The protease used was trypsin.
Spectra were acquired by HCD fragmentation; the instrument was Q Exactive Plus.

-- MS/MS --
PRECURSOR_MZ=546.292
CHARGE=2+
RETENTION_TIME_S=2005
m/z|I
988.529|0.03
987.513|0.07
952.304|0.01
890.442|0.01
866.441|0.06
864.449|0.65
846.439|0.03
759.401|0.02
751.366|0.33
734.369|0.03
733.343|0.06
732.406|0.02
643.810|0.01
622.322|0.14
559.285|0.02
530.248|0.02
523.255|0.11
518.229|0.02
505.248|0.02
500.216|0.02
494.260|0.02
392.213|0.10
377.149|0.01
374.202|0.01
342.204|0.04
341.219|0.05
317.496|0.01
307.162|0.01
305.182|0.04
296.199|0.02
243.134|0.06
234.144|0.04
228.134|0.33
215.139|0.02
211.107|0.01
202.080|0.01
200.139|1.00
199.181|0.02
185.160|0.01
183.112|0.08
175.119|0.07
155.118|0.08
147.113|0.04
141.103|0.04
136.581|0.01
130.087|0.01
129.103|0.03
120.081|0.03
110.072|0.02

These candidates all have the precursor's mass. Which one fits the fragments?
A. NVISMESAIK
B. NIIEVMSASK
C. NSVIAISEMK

Option B, NIIEVMSASK.

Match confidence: confident, 99%
Labelled peaks: 129.103 is y1-H2O, 130.087 is y1-NH3, 147.113 is y1, 200.139 is a2, 211.107 is b2-NH3, 215.139 is int(IE-CO), 228.134 is b2, 234.144 is y2, 243.134 is int(IE), 305.182 is y3, 341.219 is b3, 342.204 is int(IEV), 374.202 is y4-H2O, 377.149 is int(MSAS), 392.213 is y4, 505.248 is y5-H2O, 523.255 is y5, 622.322 is y6, 751.366 is y7, 846.439 is y8-H2O, 864.449 is y8